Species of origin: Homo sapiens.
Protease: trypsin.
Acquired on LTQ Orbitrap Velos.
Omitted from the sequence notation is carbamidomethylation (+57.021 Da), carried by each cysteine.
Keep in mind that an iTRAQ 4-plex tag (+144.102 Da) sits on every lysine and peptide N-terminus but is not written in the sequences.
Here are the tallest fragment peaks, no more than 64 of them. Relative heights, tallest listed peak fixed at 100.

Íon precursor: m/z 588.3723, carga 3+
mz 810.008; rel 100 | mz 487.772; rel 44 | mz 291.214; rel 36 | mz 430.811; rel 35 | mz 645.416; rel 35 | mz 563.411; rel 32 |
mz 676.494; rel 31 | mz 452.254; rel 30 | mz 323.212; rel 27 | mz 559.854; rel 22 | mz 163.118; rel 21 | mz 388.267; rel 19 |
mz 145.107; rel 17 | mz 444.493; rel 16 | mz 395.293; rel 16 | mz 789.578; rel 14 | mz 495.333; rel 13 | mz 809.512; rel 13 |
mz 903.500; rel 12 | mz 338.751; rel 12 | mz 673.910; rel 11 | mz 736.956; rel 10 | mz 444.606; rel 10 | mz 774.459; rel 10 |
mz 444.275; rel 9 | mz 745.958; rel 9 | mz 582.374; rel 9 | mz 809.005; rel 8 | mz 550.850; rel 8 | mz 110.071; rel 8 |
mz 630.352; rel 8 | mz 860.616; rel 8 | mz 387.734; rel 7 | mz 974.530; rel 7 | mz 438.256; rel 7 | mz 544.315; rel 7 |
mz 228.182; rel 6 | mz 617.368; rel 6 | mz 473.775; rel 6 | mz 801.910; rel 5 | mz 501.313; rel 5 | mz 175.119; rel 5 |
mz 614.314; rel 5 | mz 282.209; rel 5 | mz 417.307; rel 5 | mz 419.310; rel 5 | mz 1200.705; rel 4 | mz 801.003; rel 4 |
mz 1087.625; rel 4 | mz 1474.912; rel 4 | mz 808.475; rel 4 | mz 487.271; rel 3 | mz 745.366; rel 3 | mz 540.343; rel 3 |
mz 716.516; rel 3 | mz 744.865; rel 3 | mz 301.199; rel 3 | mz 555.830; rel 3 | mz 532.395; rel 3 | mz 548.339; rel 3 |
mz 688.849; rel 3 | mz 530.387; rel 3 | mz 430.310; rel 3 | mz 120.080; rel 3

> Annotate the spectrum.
[(291.214, "y1 +K"), (563.411, "y2 +K"), (282.209, "y2 2+"), (676.494, "y3 +L"), (338.751, "y3 2+"), (789.578, "y4 +L"), (395.293, "y4 2+"), (860.616, "y5 +A"), (430.811, "y5 2+"), (495.333, "y6 2+ +E"), (559.854, "y7 2+ +E"), (617.368, "y8 2+ +D"), (673.910, "y9 2+ +L"), (417.307, "b1 +K"), (530.387, "b2 +L"), (645.416, "b3 +D"), (323.212, "b3 2+"), (774.459, "b4 +E"), (387.734, "b4 2+"), (903.500, "b5 +E"), (452.254, "b5 2+"), (974.530, "b6 +A"), (487.772, "b6 2+"), (1087.625, "b7 +L"), (544.315, "b7 2+"), (1200.705, "b8 +L"), (736.956, "b9 2+ +K"), (550.850, "y7-H2O 2+"), (582.374, "prec-H2O 3+"), (145.107, "whole tag")]

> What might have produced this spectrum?
KLDEEALLKK
P(correct): 0.99

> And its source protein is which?
U4/U6.U5 tri-snRNP-associated protein 1 (SART1, O43290), residues 749 to 758.